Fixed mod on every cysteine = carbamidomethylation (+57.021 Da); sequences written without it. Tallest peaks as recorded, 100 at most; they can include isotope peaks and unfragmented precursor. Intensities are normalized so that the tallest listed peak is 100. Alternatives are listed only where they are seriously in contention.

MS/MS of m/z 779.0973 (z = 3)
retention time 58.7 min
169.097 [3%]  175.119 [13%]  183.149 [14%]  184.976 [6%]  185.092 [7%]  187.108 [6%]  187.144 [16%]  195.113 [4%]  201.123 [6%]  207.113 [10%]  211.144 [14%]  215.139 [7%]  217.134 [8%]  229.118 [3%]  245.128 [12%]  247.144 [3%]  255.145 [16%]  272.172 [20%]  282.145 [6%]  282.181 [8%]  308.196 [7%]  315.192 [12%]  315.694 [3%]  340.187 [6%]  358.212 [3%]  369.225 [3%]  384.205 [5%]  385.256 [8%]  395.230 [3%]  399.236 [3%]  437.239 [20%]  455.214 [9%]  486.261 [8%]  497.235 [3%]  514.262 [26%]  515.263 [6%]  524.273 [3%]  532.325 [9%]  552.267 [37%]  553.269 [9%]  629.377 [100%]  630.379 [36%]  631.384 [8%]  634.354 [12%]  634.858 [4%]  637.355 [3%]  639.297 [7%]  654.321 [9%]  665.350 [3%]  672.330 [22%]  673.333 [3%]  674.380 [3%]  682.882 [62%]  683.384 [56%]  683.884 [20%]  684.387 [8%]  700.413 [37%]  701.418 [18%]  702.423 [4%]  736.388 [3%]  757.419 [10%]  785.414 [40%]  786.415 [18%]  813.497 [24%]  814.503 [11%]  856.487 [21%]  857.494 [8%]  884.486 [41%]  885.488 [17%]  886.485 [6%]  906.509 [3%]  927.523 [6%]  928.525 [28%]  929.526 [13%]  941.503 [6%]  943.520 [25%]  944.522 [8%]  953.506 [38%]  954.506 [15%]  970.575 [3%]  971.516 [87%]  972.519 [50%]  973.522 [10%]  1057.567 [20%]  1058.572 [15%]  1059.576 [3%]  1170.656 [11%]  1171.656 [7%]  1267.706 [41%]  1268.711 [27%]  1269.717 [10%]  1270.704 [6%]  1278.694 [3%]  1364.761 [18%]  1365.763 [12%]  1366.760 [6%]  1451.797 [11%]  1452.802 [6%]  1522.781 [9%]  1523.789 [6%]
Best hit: RLEDGTLVSPPLEDLAPFLPR (prob. 0.99)
Modified residues: none
Chemical formula: C106H171N27O32
Calculated mass: 2334.2583 Da
Intensity explained: 96%
Cleavages seen: 17 of 20
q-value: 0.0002
Order not shown by the fragments: R1-E3, G5-T6
What each peak is: y1 175.119; y2 272.172; y3 385.256; y4 532.325; y5 629.377; y5(2+) 315.192; y6 700.413; y7 813.497; y8 928.525; y9 1057.567; y10 1170.656; y11 1267.706; y11(2+) 634.354; y12 1364.761; y12(2+) 682.882; y13 1451.797; b3 399.236; b4 514.262; b6 672.330; b7 785.414; b8 884.486; b9 971.516; b9(2+) 486.261; b12 1278.694; b14 1522.781; y2-17 255.145; b4-17 497.235; b6-18 654.321; b7-18(2+) 384.205; b9-18 953.506; a7 757.419; a8 856.487; a9 943.520; internal AP 169.097; internal PL-28 183.149; internal SP 185.092; internal VS 187.108; internal TL-28 187.144; internal PP 195.113; internal DL-28 201.123; internal PL 211.144; internal TL 215.139; internal PF-28 217.134; internal DL 229.118; internal PF 245.128; internal SPP 282.145; internal LAP 282.181; internal PPL 308.196; internal PLE 340.187; internal PFL 358.212; internal SPPL 395.230; internal PPLE 437.239; internal PLED 455.214; internal PPLED 552.267; internal PPLEDL 665.350; y5(2+) isotope 315.694; b4 isotope 515.263; internal PPLED isotope 553.269; y5 isotope 630.379; y5 2nd isotope 631.384; y11(2+) isotope 634.858; b6 isotope 673.333; y12(2+) isotope 683.384; y12(2+) 2nd isotope 683.884; y12(2+) 3rd isotope 684.387; y6 isotope 701.418; y6 2nd isotope 702.423; b7 isotope 786.415; y7 isotope 814.503; a8 isotope 857.494; b8 isotope 885.488; b8 2nd isotope 886.485; y8 isotope 929.526; a9 isotope 944.522; b9-18 isotope 954.506; b9 isotope 972.519; b9 2nd isotope 973.522; y9 isotope 1058.572; y9 2nd isotope 1059.576; y10 isotope 1171.656; y11 isotope 1268.711; y11 2nd isotope 1269.717; y12 isotope 1365.763; y12 2nd isotope 1366.760; y13 isotope 1452.802; b14 isotope 1523.789

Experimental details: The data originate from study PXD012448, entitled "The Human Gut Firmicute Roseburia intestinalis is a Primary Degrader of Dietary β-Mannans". Sample source (organism): Roseburia intestinalis L1-82. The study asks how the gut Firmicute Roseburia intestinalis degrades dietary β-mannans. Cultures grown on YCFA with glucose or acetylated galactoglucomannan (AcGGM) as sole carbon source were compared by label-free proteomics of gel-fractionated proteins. Sample details: strain: L1-82; genome: PRJNA30005; medium: YCFA with 0.5% acetylated galactoglucomannan; time: mid-exponential phase. Proteolytic enzyme: trypsin. Which instrument and fragmentation? Q Exactive and HCD.